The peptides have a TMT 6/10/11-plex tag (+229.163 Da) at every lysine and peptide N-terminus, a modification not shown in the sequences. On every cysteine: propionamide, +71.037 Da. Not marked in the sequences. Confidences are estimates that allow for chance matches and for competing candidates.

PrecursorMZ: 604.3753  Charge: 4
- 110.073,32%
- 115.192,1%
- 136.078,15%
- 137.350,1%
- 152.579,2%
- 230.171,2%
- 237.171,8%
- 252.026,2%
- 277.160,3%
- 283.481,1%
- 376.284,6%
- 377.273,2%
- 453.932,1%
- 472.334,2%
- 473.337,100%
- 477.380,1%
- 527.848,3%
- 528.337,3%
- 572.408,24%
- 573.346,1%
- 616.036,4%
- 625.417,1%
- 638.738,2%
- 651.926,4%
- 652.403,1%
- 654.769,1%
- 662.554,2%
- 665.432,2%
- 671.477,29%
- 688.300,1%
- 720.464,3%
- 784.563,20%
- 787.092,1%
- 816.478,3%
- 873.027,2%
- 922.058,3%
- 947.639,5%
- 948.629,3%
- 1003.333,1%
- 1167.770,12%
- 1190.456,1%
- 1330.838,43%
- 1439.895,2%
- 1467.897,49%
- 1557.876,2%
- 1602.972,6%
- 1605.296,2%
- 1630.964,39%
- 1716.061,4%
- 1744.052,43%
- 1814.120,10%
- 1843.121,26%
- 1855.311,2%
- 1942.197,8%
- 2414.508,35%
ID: DIKPAALYHYLVVPK, probability 99%
Calculated mass: 2413.4706 Da | Error: +0.6 ppm | Intensity explained: 87% | Backbone bonds with an ion: 9 of 14 | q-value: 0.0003 | From protein: Adenosine 5'-monophosphoramidase HINT3 (Hint3, Q9CPS6) | Protein positions: 59-73 | Taxon: Mus musculus | Observed mass: 2413.472 Da | Residues the ladder does not order: D1-A6
Peak assignments:
ion	m/z
y1	376.284
y2	473.337
y2++	237.171
y3	572.408
y4	671.477
y5	784.563
b6++	527.848
b7	1167.770
b8	1330.838
b9	1467.897
b10	1630.964
b11	1744.052
b12	1843.121
b12++	922.058
b13	1942.197
a9	1439.895
a10	1602.972
a11	1716.061
p	2414.508
internal LY	277.160
imm. H	110.073
imm. Y	136.078

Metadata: Sample origin: Mus musculus. The sample: material: brain myelin; mixed conditions: wild type and FA2H knockout at 6, 13 and 17 months. Proteins were proteolysed with trypsin. Tandem mass spectra were obtained on LTQ Orbitrap Velos. Note that fragments of known charge are reported as if singly charged.